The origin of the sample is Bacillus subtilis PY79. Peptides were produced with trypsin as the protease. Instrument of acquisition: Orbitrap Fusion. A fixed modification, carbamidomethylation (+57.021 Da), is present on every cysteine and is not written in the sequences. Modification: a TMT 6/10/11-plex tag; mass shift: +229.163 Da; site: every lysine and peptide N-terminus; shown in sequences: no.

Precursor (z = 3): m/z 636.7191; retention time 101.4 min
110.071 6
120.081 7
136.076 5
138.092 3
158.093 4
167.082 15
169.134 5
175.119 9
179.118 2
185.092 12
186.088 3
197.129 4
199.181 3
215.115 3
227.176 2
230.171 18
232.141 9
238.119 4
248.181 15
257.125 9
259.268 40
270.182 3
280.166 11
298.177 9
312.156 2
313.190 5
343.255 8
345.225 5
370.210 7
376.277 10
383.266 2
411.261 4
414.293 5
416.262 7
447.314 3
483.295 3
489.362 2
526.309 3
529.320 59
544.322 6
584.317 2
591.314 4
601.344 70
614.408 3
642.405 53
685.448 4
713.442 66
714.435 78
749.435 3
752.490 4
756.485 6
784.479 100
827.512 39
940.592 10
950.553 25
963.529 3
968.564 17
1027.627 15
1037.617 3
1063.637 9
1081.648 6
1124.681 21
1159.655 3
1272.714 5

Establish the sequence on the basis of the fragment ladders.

The precursor at m/z 636.7191 with charge 3+ has a neutral mass of 1907.135 Da.

y series, C-terminal residue first, counted from water plus a proton (19.018):
y1 175.119: +156.101 = R
y2 232.141: +57.022 = G
y3 345.225: +113.084 = L/I
y4 416.262: +71.037 = A
y5 544.322: +128.060 = Q
y6 601.344: +57.022 = G
y8 827.512: +226.168 = perhaps L/I + L/I
y9 940.592: +113.080 = L/I
y10 1027.627: +87.035 = S
y11 1124.681: +97.054 = P
Step from the final y ion to the whole peptide (MH+): 783.46 = a stretch of undetermined residues

b series, N-terminal residue first, counted from a proton (1.007):
b1 343.255: +342.248 = L/I with the terminal +229.16
b2 414.293: +71.038 = A
b3 529.320: +115.027 = D
b4 642.405: +113.085 = L/I
b5 713.442: +71.037 = A
b6 784.479: +71.037 = A
b8 968.564: +184.085 = a gap that may be P + S (this step gives no order)
b9 1081.648: +113.084 = L/I

That gives LADLAAPSL[226.168]GQALGR; these steps do not settle the rest. Any L could be I.

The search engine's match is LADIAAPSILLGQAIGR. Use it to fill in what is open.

- LL: calculated 226.168, observed 226.168
The peptide's calculated mass is 1907.141 Da.

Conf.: 0.99
Ion assignments: b6 784.479 | y6 601.344 | b5 713.442 | b3 529.320 | b4 642.405 | y8 827.512 | b8-H2O 950.553 | y11 1124.681 | cleaved tag 230.171 | b8 968.564 | y10 1027.627 | internal PS-H2O 167.082 | internal PS 185.092 | internal PSI-H2O 280.166 | y9 940.592 | internal GQA 257.125 | y2 232.141 | y1 175.119 | internal PSI 298.177 | b9-H2O 1063.637 | b1 343.255 | y4 416.262 | internal LGQA 370.210 | b9 1081.648 | y5 544.322 | a6 756.485 | internal QAI 313.190 | y3 345.225 | b2 414.293 | a5 685.448 | y1-NH3 158.093 | internal PSIL 411.261 | internal GQ 186.088 | y2-NH3 215.115 | a4 614.408 | internal IL-CO 199.181 | y6-NH3 584.317 | internal IL 227.176